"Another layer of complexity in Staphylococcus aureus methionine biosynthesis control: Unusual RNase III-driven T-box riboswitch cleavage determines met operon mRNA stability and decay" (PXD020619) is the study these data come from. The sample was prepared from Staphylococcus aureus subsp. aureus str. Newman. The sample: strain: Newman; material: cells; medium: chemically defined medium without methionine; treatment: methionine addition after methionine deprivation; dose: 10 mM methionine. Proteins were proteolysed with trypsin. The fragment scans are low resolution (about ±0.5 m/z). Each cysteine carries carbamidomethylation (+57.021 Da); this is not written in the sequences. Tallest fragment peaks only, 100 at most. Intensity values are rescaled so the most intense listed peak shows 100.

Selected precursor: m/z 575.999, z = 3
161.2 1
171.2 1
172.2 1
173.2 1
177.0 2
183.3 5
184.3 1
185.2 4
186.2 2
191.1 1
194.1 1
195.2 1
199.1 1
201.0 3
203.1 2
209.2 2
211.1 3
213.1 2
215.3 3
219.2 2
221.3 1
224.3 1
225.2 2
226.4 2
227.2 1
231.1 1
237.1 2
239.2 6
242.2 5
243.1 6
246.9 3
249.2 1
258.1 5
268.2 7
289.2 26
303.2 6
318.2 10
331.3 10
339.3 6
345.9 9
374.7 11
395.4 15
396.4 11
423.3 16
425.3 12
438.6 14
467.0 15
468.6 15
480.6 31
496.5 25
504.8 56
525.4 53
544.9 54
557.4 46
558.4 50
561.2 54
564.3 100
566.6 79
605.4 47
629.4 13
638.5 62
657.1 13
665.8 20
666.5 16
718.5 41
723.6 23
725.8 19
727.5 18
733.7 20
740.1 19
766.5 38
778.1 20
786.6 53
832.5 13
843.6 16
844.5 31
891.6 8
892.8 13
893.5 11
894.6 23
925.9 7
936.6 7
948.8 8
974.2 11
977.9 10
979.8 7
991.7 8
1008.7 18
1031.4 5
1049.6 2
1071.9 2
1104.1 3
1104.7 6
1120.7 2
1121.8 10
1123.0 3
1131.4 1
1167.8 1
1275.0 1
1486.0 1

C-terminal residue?
Lysine, K.

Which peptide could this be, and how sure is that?
SGK(+8.01)NPIINQQIEQLK(+8.01), very high, 99%

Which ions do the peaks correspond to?
y(5)	638.5
y(8)++	504.8
y(9)++	561.2
b(10)++	544.9
y(4)	525.4
b(14)++	786.6
b(6)	605.4
b(7)	718.5
y(6)	766.5
b(9)++	480.6
y(12)++	723.6
y(7)	894.6
b(12)++	665.8
y(8)	1008.7
y(11)++	666.5
b(4)	395.4
b(12)-H2O++	657.1
b(8)	832.5
y(3)	396.4
y(9)	1121.8
y(2)	268.2
b(6)++	303.2
y(9)-NH3	1104.7
y(9) 13C	1123.0
b(5)++	246.9

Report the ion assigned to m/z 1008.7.
The ion y(8) accounts for m/z 1008.7: the last 8 residues (NQQIEQLK), charge 1+.